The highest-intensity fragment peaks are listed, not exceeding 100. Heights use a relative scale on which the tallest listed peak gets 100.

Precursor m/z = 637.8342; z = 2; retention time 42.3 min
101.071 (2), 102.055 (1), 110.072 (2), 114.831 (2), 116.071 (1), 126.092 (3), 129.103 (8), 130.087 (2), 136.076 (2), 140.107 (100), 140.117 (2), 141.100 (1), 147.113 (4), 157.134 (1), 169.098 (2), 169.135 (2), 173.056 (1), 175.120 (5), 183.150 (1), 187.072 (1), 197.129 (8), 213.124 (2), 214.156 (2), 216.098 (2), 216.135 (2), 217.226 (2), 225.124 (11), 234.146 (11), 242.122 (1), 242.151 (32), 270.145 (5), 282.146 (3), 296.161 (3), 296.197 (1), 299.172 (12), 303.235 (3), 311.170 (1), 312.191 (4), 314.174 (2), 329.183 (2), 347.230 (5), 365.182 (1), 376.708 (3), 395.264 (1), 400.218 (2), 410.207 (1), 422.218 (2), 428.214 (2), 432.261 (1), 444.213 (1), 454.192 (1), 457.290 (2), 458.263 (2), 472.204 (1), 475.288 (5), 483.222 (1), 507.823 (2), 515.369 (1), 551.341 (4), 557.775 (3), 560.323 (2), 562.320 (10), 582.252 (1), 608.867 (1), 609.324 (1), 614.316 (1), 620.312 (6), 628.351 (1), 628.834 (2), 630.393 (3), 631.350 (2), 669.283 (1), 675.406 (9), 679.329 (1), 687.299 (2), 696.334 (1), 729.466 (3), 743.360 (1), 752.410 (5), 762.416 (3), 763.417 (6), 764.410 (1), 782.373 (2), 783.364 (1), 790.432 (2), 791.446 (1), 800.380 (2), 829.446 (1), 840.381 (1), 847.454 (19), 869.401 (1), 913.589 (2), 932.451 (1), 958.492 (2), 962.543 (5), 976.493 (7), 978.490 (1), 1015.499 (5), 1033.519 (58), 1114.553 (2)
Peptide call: GK(+56.03)GEGDLSQLSK 0.90
Intensity explained: 50%
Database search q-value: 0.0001
Taxon: Homo sapiens
Neutral mass: 1273.654 Da
Interpreted peaks: 1033.52 -> y10 | 242.15 -> b2 | 847.45 -> y8 | 299.17 -> b3 | 234.15 -> y2 | 225.12 -> b2-NH3 | 562.32 -> y5 | 675.41 -> y6 | 129.10 -> y1-H2O | 976.49 -> y9 | 347.23 -> y3 | 475.29 -> y4 | 1015.50 -> y10-H2O | 147.11 -> y1 | 282.15 -> b3-NH3 | 790.43 -> y7 | 428.21 -> b4 | 800.38 -> b8 | 782.37 -> b8-H2O | 329.18 -> internal LSQ | 216.10 -> internal SQ | 458.26 -> y4-NH3 | 101.07 -> Q immonium | 958.49 -> y9-H2O | 628.83 -> precursor-H2O(2+) | 216.14 -> y2-H2O | 214.16 -> a2 | 400.22 -> a4 | 130.09 -> y1-NH3 | 609.32 -> y11(2+) | 187.07 -> internal GE | 102.06 -> E immonium | 444.21 -> internal DLSQ | 311.17 -> internal LSQ-H2O | 173.06 -> internal GD | 410.21 -> b4-H2O | 829.45 -> y8-H2O | 582.25 -> b6-H2O

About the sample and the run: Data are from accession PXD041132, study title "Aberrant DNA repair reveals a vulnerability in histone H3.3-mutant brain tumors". Sample: Homo sapiens. The protease used was trypsin. Instrument: Q Exactive HF (fragmentation by HCD).